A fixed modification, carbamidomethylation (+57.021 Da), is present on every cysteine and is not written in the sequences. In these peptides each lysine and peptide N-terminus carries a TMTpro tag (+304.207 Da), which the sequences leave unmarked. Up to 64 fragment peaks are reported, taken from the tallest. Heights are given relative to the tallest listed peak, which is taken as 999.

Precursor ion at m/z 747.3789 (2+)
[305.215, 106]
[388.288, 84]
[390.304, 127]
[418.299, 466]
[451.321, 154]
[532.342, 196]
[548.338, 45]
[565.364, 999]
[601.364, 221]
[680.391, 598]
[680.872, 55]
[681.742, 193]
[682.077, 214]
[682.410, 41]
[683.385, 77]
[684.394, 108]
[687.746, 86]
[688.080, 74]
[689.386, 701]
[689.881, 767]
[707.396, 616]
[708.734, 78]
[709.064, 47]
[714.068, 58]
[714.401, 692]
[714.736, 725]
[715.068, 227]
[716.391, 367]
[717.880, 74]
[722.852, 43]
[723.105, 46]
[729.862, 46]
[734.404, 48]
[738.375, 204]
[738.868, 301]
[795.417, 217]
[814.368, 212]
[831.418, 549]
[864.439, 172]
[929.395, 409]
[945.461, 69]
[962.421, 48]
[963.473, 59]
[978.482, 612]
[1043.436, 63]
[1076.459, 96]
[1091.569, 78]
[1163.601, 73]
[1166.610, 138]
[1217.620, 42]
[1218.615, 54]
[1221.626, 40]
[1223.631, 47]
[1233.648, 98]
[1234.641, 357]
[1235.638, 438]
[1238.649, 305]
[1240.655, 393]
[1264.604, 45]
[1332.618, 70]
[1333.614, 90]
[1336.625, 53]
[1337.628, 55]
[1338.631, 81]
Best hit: LNS[Phospho]DDNK
Est. probability: 65%
Other possibilities: INS[Phospho]DDNK [35%]
Measured neutral mass: 1492.743 Da
Fragment ions (top candidate): 565.364 y2; 978.482 y6-98; 680.391 y3; 831.418 b5-98; 418.299 b1; 929.395 b5; 716.391 b4-98; 738.868 precursor-17^2; 601.364 b3-98; 795.417 y4; 814.368 b4; 738.375 precursor-18^2; 532.342 b2; 864.439 y5-98; 451.321 y1; 390.304 a1; 305.215 whole tag; 1076.459 y6; 945.461 b6-98; 1043.436 b6; 962.421 y5; 548.338 y2-17

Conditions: Biological source: Plasmodium falciparum 3D7. The sample: strain: 3D7; material: schizonts; treatment: compound 2 for 2 h then washout for 15 min; extract: phosphopeptides (SMOAC TiO2 and Fe-NTA), high pH reversed-phase fraction; tmt mix: PKG-GFP control, pkg T695A and pkg T695E lines (rapamycin treated), 3 biological x 2 technical replicates; fraction: 4. Cleaved with trypsin. How were the spectra acquired? On Orbitrap Eclipse, using CID.